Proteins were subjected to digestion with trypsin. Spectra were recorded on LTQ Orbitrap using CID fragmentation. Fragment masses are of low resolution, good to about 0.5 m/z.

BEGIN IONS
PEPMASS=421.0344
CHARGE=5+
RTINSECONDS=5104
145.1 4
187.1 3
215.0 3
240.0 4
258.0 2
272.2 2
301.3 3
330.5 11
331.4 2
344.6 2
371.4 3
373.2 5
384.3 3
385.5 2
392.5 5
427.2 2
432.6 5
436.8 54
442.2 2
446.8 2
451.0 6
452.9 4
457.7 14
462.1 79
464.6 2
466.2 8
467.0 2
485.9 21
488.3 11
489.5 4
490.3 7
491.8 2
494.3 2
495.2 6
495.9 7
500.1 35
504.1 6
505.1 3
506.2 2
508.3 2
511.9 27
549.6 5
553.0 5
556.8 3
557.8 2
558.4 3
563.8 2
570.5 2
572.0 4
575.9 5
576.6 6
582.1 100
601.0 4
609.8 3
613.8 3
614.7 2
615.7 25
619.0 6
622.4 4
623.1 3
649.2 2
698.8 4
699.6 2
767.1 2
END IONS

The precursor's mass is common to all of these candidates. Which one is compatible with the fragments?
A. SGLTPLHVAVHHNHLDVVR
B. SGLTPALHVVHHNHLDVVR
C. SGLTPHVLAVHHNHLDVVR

Pick A, SGLTPLHVAVHHNHLDVVR. The counts of b and y ions that match are 25 for A, 20 for B and 21 for C.

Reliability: 99%
Assignments: 145.1 b2; 258.0 b3; 373.2 y3; 466.2 y12(3+); 488.3 y4; 489.5 y4 M+1; 511.9 y13(3+); 582.1 y15(3+); 615.7 y16(3+)